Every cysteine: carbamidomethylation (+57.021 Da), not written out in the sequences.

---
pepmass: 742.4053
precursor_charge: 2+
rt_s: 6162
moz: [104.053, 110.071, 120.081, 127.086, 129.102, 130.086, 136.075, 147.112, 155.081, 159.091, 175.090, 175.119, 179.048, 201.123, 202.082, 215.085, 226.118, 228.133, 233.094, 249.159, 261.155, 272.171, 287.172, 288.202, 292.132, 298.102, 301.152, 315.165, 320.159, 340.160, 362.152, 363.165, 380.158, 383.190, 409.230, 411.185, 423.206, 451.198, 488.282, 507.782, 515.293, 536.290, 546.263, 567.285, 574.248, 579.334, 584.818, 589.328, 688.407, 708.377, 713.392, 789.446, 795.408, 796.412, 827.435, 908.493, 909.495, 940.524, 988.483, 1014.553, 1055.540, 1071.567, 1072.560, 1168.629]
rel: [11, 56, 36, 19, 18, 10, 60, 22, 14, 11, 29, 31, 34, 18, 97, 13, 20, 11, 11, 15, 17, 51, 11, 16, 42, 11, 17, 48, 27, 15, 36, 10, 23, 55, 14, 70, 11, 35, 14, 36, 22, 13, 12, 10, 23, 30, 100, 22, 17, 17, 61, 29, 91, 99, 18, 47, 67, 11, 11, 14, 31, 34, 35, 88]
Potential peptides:
1. AMIPGPQTVATEIR - very strong
Modifications: none | Molecular formula: C64H110N18O20S | Precursor error: +6.5 ppm | Intensity explained: 21% | Backbone bonds with an ion: 7 of 13 | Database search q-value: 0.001 | Protein's organism: Mus musculus | Precursor neutral mass: 1482.796 Da
Peak annotations: 175.119 [y1], 288.202 [y2], 589.328 [y5], 789.446 [y7], 1014.553 [y9], 507.782 [y9(2+)], 1071.567 [y10], 536.290 [y10(2+)], 1168.629 [y11], 584.818 [y11(2+)], 175.090 [a2], 104.053 [immonium M]

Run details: Species sampled: Mus musculus. Experimental condition: genotype: wild type. enzyme=trypsin. The mass spectrometer used was Q Exactive Plus, with HCD as the fragmentation method.